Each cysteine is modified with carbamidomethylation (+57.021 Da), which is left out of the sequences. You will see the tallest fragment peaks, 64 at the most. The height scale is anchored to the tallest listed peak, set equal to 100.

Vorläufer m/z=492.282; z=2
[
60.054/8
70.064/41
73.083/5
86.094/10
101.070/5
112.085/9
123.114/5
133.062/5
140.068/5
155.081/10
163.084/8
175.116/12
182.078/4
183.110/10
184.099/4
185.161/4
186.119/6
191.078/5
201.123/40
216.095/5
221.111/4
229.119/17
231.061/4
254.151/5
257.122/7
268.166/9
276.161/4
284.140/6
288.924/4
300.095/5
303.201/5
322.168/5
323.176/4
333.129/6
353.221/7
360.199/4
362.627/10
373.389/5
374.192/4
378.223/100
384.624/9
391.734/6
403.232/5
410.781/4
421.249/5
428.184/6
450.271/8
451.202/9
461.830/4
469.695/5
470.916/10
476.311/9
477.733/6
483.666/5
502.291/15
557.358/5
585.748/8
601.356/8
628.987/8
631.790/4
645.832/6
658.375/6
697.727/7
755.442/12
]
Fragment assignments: y7 2+ (378.22); imm P (70.06); a2 (201.12); b2 (229.12); y4 (502.29); y1 (175.12); y7 (755.44); int(PG) (155.08); imm L/I (86.09); int(IPG) (268.17); imm R-NH3 (112.09); y5 (601.36); y6 (658.38); y3 (403.23)
Peptide: DIPGVVLDR (99%)
Elemental formula: C43H74N12O14
Calculated monoisotopic mass: 982.5447 Da
Bonds covered: 6 of 8
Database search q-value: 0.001
From protein: Inorganic pyrophosphatase (ppa, I3R2F0)
Residues: 37-45
Species: Haloferax mediterranei
Measured neutral mass: 982.549 Da

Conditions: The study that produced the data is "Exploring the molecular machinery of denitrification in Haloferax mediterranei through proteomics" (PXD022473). Biological source: Haloferax mediterranei ATCC 33500. Recorded for this sample: strain: R-4 (ATCC 33500); material: membrane fraction (detergent micelles); genotype: wild type; treatment: anaerobic with 50 mM nitrate (denitrifying); time: 6 days anaerobic incubation; medium: 20% salt water with 0.5% yeast extract; extract: Triton X-100 solubilised membrane proteins; method: reversed-phase peptide LC, positive ESI QTOF, Auto MS/MS. The digest was prepared with trypsin. Fragmentation method: CID.